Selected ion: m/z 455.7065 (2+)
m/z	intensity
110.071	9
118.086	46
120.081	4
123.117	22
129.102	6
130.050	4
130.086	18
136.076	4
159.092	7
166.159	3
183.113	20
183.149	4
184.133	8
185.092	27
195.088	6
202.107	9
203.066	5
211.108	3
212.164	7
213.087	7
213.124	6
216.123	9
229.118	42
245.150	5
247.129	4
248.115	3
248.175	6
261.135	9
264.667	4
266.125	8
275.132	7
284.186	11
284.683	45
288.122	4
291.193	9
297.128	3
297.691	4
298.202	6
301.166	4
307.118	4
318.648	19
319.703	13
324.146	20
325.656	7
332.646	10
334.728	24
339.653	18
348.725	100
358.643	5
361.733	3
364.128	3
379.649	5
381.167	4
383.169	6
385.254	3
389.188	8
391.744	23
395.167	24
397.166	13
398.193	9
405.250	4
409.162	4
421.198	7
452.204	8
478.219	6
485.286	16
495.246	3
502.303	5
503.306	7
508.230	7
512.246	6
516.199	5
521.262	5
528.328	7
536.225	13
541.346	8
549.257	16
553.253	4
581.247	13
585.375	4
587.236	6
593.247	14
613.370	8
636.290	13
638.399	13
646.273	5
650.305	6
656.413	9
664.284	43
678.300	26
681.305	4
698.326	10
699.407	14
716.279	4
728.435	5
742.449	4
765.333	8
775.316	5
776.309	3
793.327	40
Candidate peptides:
1. DPWHGAEV | confident, 99%
Monoisotopic mass: 909.3981 Da | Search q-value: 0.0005 | From protein: Inter-alpha-trypsin inhibitor heavy chain H1 (ITIH1, P19827) | Location: 878-885 | Protein's organism: Homo sapiens | Observed mass: 909.398 Da | Residues the ladder does not order: none
Peak labels: 110.071 (H immonium), 118.086 (y1), 159.092 (W immonium), 185.092 (a2), 213.087 (b2), 229.118 (y2-H2O), 247.129 (y2), 266.125 (internal HGA), 288.122 (b5-H2O²⁺), 297.128 (b5²⁺), 332.646 (b6²⁺), 381.167 (internal WHG), 389.188 (y7-H2O²⁺), 395.167 (internal HGAE), 397.166 (b7²⁺), 398.193 (y7²⁺), 421.198 (internal PWH), 452.204 (internal WHGA), 478.219 (internal PWHG), 508.230 (a4), 512.246 (y5), 536.225 (b4), 549.257 (internal PWHGA), 593.247 (b5), 636.290 (a6), 646.273 (b6-H2O), 664.284 (b6), 678.300 (internal PWHGAE), 698.326 (y6), 765.333 (a7), 775.316 (b7-H2O), 793.327 (b7)

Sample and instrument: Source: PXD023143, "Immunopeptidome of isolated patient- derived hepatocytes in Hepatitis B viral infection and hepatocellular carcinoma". The origin of the sample is Homo sapiens. Sample conditions: extract: HLA-I bound peptides (immunoprecipitation). The peptides under study were measured in the absence of a protease digestion step. Instrument = Orbitrap Fusion Lumos; fragmentation = HCD.